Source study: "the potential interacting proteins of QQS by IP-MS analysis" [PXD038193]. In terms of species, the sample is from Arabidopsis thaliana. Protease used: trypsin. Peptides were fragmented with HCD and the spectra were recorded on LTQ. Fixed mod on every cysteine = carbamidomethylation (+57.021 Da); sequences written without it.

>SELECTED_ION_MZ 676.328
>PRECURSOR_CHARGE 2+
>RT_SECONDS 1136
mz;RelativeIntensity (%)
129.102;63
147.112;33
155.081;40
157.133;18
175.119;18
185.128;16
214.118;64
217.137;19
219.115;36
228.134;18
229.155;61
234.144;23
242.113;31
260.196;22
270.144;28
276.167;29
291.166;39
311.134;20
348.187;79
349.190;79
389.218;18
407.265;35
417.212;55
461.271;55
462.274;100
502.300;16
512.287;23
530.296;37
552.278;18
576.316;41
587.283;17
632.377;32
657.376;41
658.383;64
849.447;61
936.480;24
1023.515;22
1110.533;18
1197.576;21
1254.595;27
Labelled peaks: 175.119 (y1), 276.167 (y2), 552.278 (y4), 849.447 (y7), 936.480 (y8), 1023.515 (y9), 1110.533 (y10), 1197.576 (y11), 1254.595 (y12), 155.081 (b2), 242.113 (b3), 311.134 (b4-H2O), 214.118 (a3)
Top hit: PGSSSSPTVFETR
Confidence: secure
Modified residues: none | Elemental formula: C57H90N16O22 | Monoisotopic mass: 1350.6416 Da | Bond coverage: 9 of 12 | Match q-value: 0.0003 | Measured neutral mass: 1350.641 Da | Order not fixed by the main ion series: P7-V9, F10-E11